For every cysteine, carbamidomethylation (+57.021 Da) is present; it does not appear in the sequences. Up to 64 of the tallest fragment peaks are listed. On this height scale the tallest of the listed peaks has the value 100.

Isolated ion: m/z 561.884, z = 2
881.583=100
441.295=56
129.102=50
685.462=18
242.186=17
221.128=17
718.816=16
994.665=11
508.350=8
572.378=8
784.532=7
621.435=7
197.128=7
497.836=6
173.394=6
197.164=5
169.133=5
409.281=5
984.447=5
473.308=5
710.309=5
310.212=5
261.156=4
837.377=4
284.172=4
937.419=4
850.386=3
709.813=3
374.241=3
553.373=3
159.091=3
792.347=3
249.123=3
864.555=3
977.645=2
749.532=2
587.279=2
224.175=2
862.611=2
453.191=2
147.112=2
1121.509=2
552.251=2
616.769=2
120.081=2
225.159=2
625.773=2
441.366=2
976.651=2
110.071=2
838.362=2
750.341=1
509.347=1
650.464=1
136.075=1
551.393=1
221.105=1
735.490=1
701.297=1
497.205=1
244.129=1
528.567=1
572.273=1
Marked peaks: 147.112 (y(1)), 261.156 (y(2)), 374.241 (y(3)), 473.308 (y(4)), 572.378 (y(5)), 685.462 (y(6)), 784.532 (y(7)), 881.583 (y(8)), 441.295 (y(8)++), 994.665 (y(9)), 497.836 (y(9)++), 242.186 (b(2)), 551.393 (b(5)), 650.464 (b(6)), 749.532 (b(7)), 862.611 (b(8)), 976.651 (b(9)), 129.102 (y(1)-H2O), 244.129 (y(2)-NH3), 864.555 (y(8)-NH3), 977.645 (y(9)-NH3), 224.175 (b(2)-H2O), 225.159 (b(2)-NH3), 553.373 (precursor-NH3++), 169.133 (int PV-CO), 197.128 (int PV), 310.212 (int LPV), 409.281 (int PVIV), 508.350 (int PVIVV), 621.435 (int PVIVVI)
What it could be:
1. KLPVIVVINK (very high)
Mods: none | Explained intensity: 76% | Bonds covered: 9 of 9 | Protein: Large ribosomal subunit assembly factor BipA (typA, A0A0D8FY38) | Protein positions: 120-129 | Protein's organism: Ferrimicrobium acidiphilum | Observed mass: 1121.753 Da

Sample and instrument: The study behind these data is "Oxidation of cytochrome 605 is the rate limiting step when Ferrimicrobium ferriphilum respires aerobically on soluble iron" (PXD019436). Taxon: Ferrimicrobium acidiphilum DSM 19497. The sample: run type: fraction series; strain: DSM 19497; material: cells; fraction: basic reverse phase fraction 03. The proteins had been digested by trypsin. MS2 spectra: HCD, acquired on Orbitrap Fusion.